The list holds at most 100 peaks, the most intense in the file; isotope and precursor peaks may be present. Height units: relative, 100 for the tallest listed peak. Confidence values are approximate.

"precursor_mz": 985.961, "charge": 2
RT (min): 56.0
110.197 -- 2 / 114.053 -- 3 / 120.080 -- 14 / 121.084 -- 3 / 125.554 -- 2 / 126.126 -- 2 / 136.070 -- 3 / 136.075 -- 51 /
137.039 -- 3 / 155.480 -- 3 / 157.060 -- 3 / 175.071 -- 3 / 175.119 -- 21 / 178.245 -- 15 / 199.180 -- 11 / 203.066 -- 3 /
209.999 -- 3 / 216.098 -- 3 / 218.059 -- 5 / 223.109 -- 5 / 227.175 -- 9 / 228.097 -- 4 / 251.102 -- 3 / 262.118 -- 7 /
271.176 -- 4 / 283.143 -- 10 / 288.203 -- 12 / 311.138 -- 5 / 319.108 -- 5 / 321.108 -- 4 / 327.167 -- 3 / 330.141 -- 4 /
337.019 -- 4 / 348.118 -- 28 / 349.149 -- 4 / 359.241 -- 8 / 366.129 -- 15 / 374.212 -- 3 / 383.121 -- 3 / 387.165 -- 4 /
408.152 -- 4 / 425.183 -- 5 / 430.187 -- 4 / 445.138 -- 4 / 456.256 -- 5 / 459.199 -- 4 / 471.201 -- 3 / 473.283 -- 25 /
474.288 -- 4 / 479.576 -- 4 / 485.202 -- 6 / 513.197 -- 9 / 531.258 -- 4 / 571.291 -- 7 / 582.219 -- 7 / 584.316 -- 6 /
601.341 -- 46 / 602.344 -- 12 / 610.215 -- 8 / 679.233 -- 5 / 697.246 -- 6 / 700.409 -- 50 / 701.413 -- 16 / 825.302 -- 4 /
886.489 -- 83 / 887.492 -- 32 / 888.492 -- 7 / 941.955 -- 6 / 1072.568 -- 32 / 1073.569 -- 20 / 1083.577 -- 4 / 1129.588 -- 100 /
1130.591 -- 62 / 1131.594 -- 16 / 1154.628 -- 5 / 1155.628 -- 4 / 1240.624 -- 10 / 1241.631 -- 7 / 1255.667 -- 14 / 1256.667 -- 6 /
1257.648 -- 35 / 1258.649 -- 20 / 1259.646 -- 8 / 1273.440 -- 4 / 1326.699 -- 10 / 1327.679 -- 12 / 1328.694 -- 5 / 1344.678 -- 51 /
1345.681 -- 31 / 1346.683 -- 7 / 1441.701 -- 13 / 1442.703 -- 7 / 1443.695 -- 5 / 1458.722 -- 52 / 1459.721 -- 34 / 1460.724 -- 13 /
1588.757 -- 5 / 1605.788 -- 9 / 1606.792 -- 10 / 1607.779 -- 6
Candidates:
* N(deam)SYFNSQGWWVQNALR, probability 0.95
Elemental formula: C90H123N25O26; Monoisotopic mass: 1969.9071 Da; Share of listed intensity explained: 84%; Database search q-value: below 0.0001; Residues the ladder does not order: N1-S2
Interpreted peaks: Imm-F = 120.080, Imm-F+i = 121.084, Imm-Y = 136.075, a2 = 175.071, y1 = 175.119, b2 = 203.066, SQ internal = 216.098, SY-CO internal = 223.109, SY internal = 251.102, FN internal = 262.118, y2-NH3 = 271.176, YF-CO internal = 283.143, y2 = 288.203, YF internal = 311.138, NSQ internal = 330.141, b3-H2O = 348.118, FNS internal = 349.149, y3 = 359.241, b3 = 366.129, YFN internal = 425.183, GWW internal = 430.187, y4-NH3 = 456.256, SQGW internal = 459.199, y4 = 473.283, y4+i = 474.288, a4 = 485.202, b4 = 513.197, y5-NH3 = 584.316, y5 = 601.341, y5+i = 602.344, b5-NH3 = 610.215, b6-NH3 = 697.246, y6 = 700.409, y6+i = 701.413, b7-NH3 = 825.302, y7 = 886.489, y7+i = 887.492, y7+2i = 888.492, y8 = 1072.568, y8+i = 1073.569, y9 = 1129.588, y9+i = 1130.591, y9+2i = 1131.594, y10-NH3 = 1240.624, y10-NH3+i = 1241.631, y10 = 1257.648, y10+i = 1258.649, y10+2i = 1259.646, y11 = 1344.678, y11+i = 1345.681, y11+2i = 1346.683, y12-NH3 = 1441.701, y12-NH3+i = 1442.703, y12-NH3+2i = 1443.695, y12 = 1458.722, y12+i = 1459.721, y12+2i = 1460.724, y13-NH3 = 1588.757, y13 = 1605.788, y13+i = 1606.792

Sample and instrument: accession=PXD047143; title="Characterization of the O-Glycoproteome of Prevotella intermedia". The biological source of the sample is Prevotella intermedia ATCC 25611 = DSM 20706. Experimental condition: strain: ATCC 25611. Cleavage enzyme: trypsin. Tandem mass spectra were obtained on Orbitrap Fusion Lumos.